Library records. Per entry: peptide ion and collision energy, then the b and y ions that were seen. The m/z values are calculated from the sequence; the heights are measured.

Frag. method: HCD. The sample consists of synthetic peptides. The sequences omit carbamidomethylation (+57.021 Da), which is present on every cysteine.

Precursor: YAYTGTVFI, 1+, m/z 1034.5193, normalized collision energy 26
279.170 / 35% [y2]; 398.171 / 23% [b3]; 499.219 / 47% [b4]; 556.240 / 25% [b5]
637.356 / 29% [y6]; 657.288 / 96% [b6]; 756.356 / 100% [b7]; 800.419 / 31% [y7]
903.425 / 48% [b8]

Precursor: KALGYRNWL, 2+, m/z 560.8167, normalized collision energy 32
132.102 / 4% [y1]; 200.139 / 10% [b2]; 313.223 / 8% [b3]; 318.181 / 2% [y2]
370.245 / 1% [b4]; 402.230 / 2% [b7 2+]; 432.224 / 1% [y3]; 461.251 / 1% [y7 2+]
495.269 / 6% [b8 2+]; 533.308 / 1% [b5]; 588.325 / 5% [y4]; 689.409 / 1% [b6]
751.389 / 9% [y5]; 808.410 / 70% [y6]; 921.494 / 98% [y7]; 992.531 / 100% [y8]

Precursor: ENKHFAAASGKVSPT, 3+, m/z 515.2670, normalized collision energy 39
120.066 / 7% [y1]; 217.118 / 100% [y2]; 244.093 / 3% [b2]; 266.160 / 2% [y5 2+]
304.150 / 22% [y3]; 328.661 / 2% [b5 2+]; 364.180 / 3% [b6 2+]; 399.698 / 1% [b7 2+]
403.219 / 2% [y4]; 509.247 / 10% [b4]; 531.314 / 8% [y5]; 571.291 / 2% [b11 2+]
588.335 / 11% [y6]; 656.315 / 6% [b5]; 675.367 / 16% [y7]; 727.352 / 6% [b6]
746.404 / 7% [y8]; 798.389 / 4% [b7]; 817.441 / 3% [y9]; 869.426 / 3% [b8]
888.479 / 2% [y10]; 956.458 / 2% [b9]; 1013.480 / 4% [b10]

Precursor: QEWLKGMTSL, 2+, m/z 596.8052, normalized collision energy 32
132.102 / 69% [y1]; 219.134 / 100% [y2]; 258.108 / 38% [b2]; 320.182 / 19% [y3]
444.188 / 17% [b3]; 508.244 / 8% [y5]; 531.258 / 8% [b9 2+]; 557.272 / 12% [b4]
636.339 / 69% [y6]; 749.423 / 41% [y7]; 873.429 / 8% [b7]; 935.502 / 46% [y8]
1064.544 / 8% [y9]

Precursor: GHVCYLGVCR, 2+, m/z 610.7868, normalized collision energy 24
175.119 / 21% [y1]; 195.088 / 92% [b2]; 294.156 / 48% [b3]; 335.150 / 9% [y2]
454.187 / 10% [b4]; 491.239 / 23% [y4]; 604.324 / 36% [y5]; 617.250 / 9% [b5]
730.334 / 12% [b6]; 767.387 / 20% [y6]; 886.424 / 9% [b8]; 927.418 / 100% [y7]
1026.486 / 100% [y8]